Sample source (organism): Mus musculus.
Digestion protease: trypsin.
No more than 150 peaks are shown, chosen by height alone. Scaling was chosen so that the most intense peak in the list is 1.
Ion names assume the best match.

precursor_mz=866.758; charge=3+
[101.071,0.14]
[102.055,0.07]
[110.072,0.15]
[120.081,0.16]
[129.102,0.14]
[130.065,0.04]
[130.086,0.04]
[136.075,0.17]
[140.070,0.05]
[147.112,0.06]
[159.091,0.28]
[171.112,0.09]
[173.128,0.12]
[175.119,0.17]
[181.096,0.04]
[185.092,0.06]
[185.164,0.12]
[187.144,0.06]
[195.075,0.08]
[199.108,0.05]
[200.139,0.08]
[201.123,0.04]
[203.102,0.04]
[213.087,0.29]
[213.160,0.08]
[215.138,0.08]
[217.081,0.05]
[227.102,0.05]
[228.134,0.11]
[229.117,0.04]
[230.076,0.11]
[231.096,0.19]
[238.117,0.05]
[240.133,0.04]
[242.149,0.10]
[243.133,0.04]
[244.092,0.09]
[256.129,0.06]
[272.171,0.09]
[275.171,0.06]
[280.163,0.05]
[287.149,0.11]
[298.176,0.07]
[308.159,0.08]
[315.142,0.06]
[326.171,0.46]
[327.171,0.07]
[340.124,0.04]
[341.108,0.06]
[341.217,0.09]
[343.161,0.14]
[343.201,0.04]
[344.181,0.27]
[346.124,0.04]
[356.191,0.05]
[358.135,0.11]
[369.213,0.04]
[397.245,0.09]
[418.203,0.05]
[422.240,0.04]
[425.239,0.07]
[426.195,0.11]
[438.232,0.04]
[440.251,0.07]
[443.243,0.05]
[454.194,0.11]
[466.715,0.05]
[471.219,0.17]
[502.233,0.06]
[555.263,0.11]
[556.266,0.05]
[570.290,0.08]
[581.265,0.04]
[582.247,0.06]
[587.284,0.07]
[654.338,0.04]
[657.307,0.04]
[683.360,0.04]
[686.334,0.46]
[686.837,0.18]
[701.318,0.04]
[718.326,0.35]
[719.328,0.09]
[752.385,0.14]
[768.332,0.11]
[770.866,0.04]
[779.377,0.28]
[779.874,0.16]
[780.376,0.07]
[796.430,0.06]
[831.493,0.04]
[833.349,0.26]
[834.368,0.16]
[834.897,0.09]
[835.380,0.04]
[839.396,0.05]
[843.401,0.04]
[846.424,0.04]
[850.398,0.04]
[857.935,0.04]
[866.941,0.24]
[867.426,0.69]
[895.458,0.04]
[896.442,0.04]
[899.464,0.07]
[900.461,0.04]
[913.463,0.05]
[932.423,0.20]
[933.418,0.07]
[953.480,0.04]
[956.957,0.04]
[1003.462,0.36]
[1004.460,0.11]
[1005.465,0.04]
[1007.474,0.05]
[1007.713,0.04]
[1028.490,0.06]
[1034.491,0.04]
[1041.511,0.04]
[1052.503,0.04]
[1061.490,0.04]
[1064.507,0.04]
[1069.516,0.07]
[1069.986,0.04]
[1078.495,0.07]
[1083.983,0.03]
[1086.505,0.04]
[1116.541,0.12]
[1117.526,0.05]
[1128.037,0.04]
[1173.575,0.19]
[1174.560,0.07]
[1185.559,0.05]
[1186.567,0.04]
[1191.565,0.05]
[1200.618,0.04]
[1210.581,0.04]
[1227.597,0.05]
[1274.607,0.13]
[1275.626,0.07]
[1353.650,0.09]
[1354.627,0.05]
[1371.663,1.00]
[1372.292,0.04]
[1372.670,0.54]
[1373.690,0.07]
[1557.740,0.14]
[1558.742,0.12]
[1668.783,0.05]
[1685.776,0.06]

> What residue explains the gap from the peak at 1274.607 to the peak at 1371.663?
The interval measures 97.056 and matches proline (P), residue mass 97.053.

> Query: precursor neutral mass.
Applying (m/z − 1.00728) × 3 yields 2597.252 Da.

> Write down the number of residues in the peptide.
The peptide is 22 residues long.

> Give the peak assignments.
1371.663 is y12 | 1372.670 is y12 isotope | 686.334 is b6 | 326.171 is b3-H2O | 1003.462 is y8 | 718.326 is y5 | 213.087 is b2-H2O | 159.091 is W immonium | 779.377 is y13 2+ | 344.181 is b3 | 833.349 is y6 | 932.423 is y7 | 231.096 is b2 | 1173.575 is y10 | 136.075 is Y immonium | 471.219 is int QDNI | 175.119 is y1 | 779.874 is y13 2+ isotope | 110.072 is H immonium | 101.071 is Q immonium | 1557.740 is y13 | 343.161 is int VQD | 1274.607 is y11 | 1558.742 is y13 isotope | 185.164 is int LV-CO | 1116.541 is y9 | 228.134 is int VQ | 1004.460 is y8 isotope | 287.149 is int QW-CO | 230.076 is int DN | 555.263 is y4 | 358.135 is int QDN | 242.149 is int IQ | 244.092 is int QD | 834.897 is y14-NH3 2+ | 341.217 is int LVQ | 171.112 is int GL | 1353.650 is y12-H2O | 719.328 is y5 isotope | 213.160 is int LV | 200.139 is int VQ-CO | 215.138 is int TL | 102.055 is a1 | 1078.495 is y18 2+ | 1069.516 is y18-H2O 2+ | 440.251 is int PTGLA | 425.239 is b4-H2O | 327.171 is b3-H2O isotope | 780.376 is y13 2+ 2nd isotope | 587.284 is y10 2+ | 187.144 is int TL-CO | 1685.776 is y14 | 256.129 is int PTG | 315.142 is int QW | 502.233 is y8 2+ | 1668.783 is y14-NH3 | 238.117 is int PTG-H2O | 356.191 is int NIQ | 1354.627 is y12-NH3 | 418.203 is y3 | 556.266 is y4 isotope | 199.108 is int PT | 1227.597 is b10 | 913.463 is b8 | 443.243 is b4 | 466.715 is y7 2+ | 895.458 is b8-H2O | 1128.037 is y19 2+ | 1210.581 is b10-NH3 | 843.401 is y14 2+ | 896.442 is b8-NH3 | 369.213 is int PTGL | 203.102 is a2 | 181.096 is int PT-H2O | 1041.511 is b9 | 1005.465 is y8 2nd isotope | 956.957 is y16 2+ | 1069.986 is y18-NH3 2+ | 770.866 is y13-NH3 2+

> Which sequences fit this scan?
ETLVQDNIQWPTGLAVDYHNER [near certain, 99%]

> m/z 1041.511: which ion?
m/z: 1041.511 | Ion: b9 | Description: the first 9 residues (ETLVQDNIQ), charge 1+

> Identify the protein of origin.
Prolow-density lipoprotein receptor-related protein 1 (Lrp1, Q91ZX7), residues 4038 to 4059.

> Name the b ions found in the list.
b2, b3, b4, b6, b8, b9 and b10.

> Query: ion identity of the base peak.
At m/z 1371.663 the ion is y12, which denotes the last 12 residues (PTGLAVDYHNER), charge 1+.